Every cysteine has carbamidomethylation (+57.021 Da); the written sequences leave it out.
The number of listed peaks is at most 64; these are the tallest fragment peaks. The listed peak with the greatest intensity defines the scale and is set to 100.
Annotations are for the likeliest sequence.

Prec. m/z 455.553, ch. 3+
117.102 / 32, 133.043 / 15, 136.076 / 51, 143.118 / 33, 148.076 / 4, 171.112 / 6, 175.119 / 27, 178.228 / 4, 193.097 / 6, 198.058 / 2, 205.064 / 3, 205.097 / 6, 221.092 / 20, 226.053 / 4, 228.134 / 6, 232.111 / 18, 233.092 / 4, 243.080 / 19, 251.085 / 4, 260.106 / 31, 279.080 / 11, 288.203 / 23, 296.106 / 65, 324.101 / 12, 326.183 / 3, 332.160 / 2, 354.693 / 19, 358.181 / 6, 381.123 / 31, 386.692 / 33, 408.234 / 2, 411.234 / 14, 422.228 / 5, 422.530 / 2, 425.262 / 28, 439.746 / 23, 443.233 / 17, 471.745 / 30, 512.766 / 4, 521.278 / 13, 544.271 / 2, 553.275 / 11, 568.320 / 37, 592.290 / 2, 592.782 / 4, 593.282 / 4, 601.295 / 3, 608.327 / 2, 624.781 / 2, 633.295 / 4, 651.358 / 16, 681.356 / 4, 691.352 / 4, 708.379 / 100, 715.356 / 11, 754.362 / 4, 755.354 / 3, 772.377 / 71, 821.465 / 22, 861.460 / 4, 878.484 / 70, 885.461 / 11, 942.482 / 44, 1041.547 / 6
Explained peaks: {"y_1": 175.119, "y_2": 288.203, "y_3": 425.262, "y_4": 568.320, "y_5": 715.356, "y_5++": 358.181, "y_6": 772.377, "y_6++": 386.692, "y_7": 885.461, "y_7++": 443.233, "y_8": 942.482, "y_8++": 471.745, "y_9++": 553.275, "y_10++": 633.295, "y_10+++": 422.530, "b_2": 260.106, "y_3-NH3": 408.234, "y_5-CH4SO": 651.358, "y_5-CH4SO++": 326.183, "y_6-CH4SO": 708.379, "y_6-H2O": 754.362, "y_6-NH3": 755.354, "y_6-CH4SO++": 354.693, "y_7-CH4SO": 821.465, "y_7-CH4SO++": 411.234, "y_8-CH4SO": 878.484, "y_8-CH4SO++": 439.746, "y_9-CH4SO": 1041.547, "y_9-CH4SO++": 521.278, "y_9-H2O++": 544.271, "y_10-CH4SO++": 601.295, "y_10-NH3++": 624.781, "a_2": 232.111, "internal GL-CO": 143.118, "internal GL": 171.112, "internal YG-CO": 193.097, "internal GM(ox)": 205.064, "internal YG": 221.092, "internal GLG": 228.134, "internal CY-CO": 296.106, "internal CY": 324.101, "internal CYG": 381.123, "imm(C(cam))": 133.043, "imm(Y)": 136.076}
Top candidate: VCYGLGM(ox)E(me)HLR (fairly high)
Modified residues: oxidation on M7 and methylation on E8
Formula: C58H93N17O17S2
Explained intensity: 89%
Backbone bonds with an ion: 10 of 10
Protein's organism: Homo sapiens
Neutral mass: 1363.637 Da
Order taken from the database: none

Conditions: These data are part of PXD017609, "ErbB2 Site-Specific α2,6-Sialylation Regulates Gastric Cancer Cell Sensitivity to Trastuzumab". Sample: Homo sapiens. The sample: material: ErbB2 immunoprecipitate, gel band. Protein digestion was performed with trypsin. Fragment spectra were generated by HCD and measured on Orbitrap Fusion.